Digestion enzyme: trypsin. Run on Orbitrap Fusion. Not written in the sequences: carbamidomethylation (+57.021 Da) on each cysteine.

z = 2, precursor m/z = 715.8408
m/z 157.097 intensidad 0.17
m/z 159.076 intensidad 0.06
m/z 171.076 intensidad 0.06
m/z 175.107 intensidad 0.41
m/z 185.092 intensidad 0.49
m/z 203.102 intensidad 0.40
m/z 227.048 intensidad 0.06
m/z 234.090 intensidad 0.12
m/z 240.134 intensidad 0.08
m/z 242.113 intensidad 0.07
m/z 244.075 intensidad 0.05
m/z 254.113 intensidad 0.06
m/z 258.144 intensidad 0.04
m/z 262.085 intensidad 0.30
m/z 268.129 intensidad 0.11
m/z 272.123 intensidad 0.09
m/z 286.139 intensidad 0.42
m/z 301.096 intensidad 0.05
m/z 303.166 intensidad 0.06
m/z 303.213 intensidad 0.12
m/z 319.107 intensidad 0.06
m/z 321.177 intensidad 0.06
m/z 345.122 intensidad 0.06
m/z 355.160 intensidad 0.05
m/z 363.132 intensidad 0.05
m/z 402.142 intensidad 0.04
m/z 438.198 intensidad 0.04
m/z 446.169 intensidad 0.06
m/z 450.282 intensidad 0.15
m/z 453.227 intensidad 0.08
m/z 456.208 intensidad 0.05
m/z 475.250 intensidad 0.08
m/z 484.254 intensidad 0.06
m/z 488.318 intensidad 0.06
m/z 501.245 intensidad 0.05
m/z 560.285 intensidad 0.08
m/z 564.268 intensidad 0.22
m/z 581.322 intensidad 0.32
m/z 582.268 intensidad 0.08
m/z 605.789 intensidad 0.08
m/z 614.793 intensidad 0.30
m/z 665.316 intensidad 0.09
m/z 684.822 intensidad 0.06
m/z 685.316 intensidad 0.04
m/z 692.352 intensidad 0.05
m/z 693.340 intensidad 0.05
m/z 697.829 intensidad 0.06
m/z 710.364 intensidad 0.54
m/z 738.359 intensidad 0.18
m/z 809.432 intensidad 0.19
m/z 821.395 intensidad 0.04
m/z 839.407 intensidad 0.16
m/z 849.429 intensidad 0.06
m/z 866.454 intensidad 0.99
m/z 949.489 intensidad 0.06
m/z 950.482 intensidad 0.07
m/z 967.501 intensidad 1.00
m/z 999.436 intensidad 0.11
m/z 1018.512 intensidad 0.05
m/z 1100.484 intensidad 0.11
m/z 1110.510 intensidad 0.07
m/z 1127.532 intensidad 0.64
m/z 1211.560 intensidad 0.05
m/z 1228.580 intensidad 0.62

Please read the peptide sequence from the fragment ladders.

The precursor at m/z 715.8408 with charge 2+ has a neutral mass of 1429.667 Da.

y series read C-terminus first; origin at water plus a proton (19.018):
y2 303.213: +284.195 = possibly K + R
y3 450.282: +147.069 = F
y4 581.322: +131.040 = M
y5 710.364: +129.042 = E
y6 809.432: +99.068 = V
y7 866.454: +57.022 = G
y8 967.501: +101.047 = T
y9 1127.532: +160.031 = C(+57.02)
y10 1228.580: +101.048 = T
MH+ minus the last y ion: 202.09 = possibly A + M, or T + T

These steps get as far as <202.09>TCTGVEMF<284.195>, leaving the gaps open.

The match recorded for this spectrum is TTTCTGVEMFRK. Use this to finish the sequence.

The gap of 202.09 is TT, calculated 202.095.
The gap of 284.195 is RK, calculated 284.196.
The whole peptide comes to 1429.669 Da, against 1429.667 measured.

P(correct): 99%
Assigned peaks:
mz,ion
303.213,y2
450.282,y3
581.322,y4
710.364,y5
809.432,y6
866.454,y7
967.501,y8
484.254,y8++
1127.532,y9
564.268,y9++
1228.580,y10
614.793,y10++
665.316,y11++
203.102,b2
692.352,y5-H2O
693.340,y5-NH3
849.429,y7-NH3
949.489,y8-H2O
950.482,y8-NH3
475.250,y8-H2O++
1110.510,y9-NH3
1211.560,y10-NH3
605.789,y10-H2O++
185.092,b2-H2O
286.139,b3-H2O
446.169,b4-H2O
175.107,a2
157.097,int GV
159.076,int TG
234.090,int TC-CO
240.134,int TGV-H2O
244.075,int TC-H2O
258.144,int TGV
262.085,int TC
301.096,int CTG-H2O
319.107,int CTG
345.122,int TTC-H2O
363.132,int TTC